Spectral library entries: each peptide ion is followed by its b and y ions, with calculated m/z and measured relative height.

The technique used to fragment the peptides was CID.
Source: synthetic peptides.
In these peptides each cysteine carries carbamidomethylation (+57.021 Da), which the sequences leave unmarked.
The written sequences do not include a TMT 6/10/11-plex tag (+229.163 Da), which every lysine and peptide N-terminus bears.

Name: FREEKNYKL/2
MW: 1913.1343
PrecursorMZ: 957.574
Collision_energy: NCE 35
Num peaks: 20
377.24 4 b1
489.36 8 y2
533.34 11 b2
626.89 3 y6 2+
631.87 10 b6 2+
652.42 7 y3
662.38 16 b3
691.41 6 y7 2+
713.40 10 b7 2+
766.47 10 y4
769.46 8 y8 2+
791.42 44 b4
892.03 100 b8 2+
1123.72 50 y5
1148.68 4 b5
1252.77 23 y6
1262.73 12 b6
1381.81 14 y7
1425.79 13 b7
1537.91 2 y8

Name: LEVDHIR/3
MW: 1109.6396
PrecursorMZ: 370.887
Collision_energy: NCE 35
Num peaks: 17
175.12 16 y1
213.13 79 y3 2+
270.65 33 y4 2+
288.20 51 y2
320.18 51 y5 2+
343.25 17 b1
384.70 1 y6 2+
412.23 38 b5 2+
425.26 57 y3
468.77 5 b6 2+
472.30 100 b2
540.29 42 y4
571.37 28 b3
639.36 4 y5
686.39 39 b4
768.40 1 y6
823.45 1 b5

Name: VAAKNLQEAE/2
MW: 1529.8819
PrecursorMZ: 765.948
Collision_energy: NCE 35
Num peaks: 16
329.24 8 b1
400.28 6 b2
471.31 12 b3
528.35 15 b6 2+
592.38 46 b7 2+
601.83 1 y9 2+
656.90 100 b8 2+
692.42 44 b9 2+
703.33 1 y6
828.57 4 b4
942.61 4 b5
1055.70 6 b6
1060.58 5 y7
1131.62 5 y8
1183.76 2 b7
1202.66 14 y9

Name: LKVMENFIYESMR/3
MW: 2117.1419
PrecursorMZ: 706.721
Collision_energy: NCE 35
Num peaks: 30
306.16 2 y2
343.25 10 b1
350.76 17 b2 2+
393.19 22 y3
399.69 2 y6 2+
400.29 19 b3 2+
465.81 25 b4 2+
473.23 2 y7 2+
522.23 6 y4
530.25 36 y8 2+
587.36 78 b6 2+
660.89 100 b7 2+
685.30 52 y5
700.51 2 b2
717.43 57 b8 2+
798.38 39 y6
799.58 28 b3
863.49 41 b10 2+
888.45 27 y12 2+
907.00 9 b11 2+
930.62 3 b4
945.45 33 y7
972.52 17 b12 2+
1059.66 18 b5
1173.71 3 b6
1188.54 9 y9
1319.58 8 y10
1320.78 7 b7
1418.64 3 y11
1433.86 1 b8